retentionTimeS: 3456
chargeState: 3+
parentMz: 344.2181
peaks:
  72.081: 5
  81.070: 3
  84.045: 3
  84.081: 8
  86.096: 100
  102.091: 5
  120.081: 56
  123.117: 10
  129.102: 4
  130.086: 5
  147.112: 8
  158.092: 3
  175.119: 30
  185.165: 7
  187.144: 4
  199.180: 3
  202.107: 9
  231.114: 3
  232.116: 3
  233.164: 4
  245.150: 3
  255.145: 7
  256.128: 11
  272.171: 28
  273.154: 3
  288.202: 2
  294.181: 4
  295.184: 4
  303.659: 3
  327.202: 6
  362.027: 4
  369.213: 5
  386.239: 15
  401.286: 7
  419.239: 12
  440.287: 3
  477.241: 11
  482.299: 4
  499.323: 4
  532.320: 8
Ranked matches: {"SK[Carbamidomethyl]LILFPR": 0.50, "[Carbamidomethyl]-SKLILFPR": 0.25}
Measured neutral mass: 1029.632 Da
Annotated peaks (first sequence): [(86.096, "imm(L/I)"), (120.081, "imm(F)"), (158.092, "y1-NH3"), (175.119, "y1"), (255.145, "b2-H2O"), (256.128, "b2-NH3"), (272.171, "y2"), (273.154, "b2"), (369.213, "b3-NH3"), (386.239, "b3"), (419.239, "y3"), (482.299, "b4-NH3"), (499.323, "b4"), (532.320, "y4")]

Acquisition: The study covers Caenorhabditis elegans and Homo sapiens. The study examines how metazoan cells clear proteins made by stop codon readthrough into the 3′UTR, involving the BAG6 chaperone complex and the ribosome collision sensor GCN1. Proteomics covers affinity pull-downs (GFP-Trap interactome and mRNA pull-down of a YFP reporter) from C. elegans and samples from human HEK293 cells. Peptides were generated by digestion with trypsin. Instrument: Q Exactive HF (fragmentation by HCD).